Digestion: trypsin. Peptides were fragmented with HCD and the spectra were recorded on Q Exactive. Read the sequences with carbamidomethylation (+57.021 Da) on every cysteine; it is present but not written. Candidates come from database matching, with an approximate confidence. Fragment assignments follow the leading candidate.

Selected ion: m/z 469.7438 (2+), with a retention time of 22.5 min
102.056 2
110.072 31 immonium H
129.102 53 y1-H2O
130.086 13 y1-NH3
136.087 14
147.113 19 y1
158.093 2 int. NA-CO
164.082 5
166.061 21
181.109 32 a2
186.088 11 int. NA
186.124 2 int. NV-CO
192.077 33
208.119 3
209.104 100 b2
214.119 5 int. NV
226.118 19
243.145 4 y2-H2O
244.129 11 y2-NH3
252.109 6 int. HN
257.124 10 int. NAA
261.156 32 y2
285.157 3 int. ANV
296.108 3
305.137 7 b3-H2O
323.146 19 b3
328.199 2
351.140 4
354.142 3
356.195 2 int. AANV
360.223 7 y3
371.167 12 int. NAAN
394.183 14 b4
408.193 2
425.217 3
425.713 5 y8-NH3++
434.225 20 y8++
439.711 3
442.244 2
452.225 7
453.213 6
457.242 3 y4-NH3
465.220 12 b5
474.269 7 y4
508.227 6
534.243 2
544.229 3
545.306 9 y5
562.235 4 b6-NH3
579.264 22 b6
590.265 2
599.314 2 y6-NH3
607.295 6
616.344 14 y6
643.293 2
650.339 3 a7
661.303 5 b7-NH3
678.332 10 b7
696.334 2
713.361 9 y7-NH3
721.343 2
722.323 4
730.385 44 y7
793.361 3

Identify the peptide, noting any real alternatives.
AHNAANVNK
Confidence: almost certain, 99%

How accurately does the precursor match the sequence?
The computed m/z is 469.7438; the error is therefore +0.1 ppm.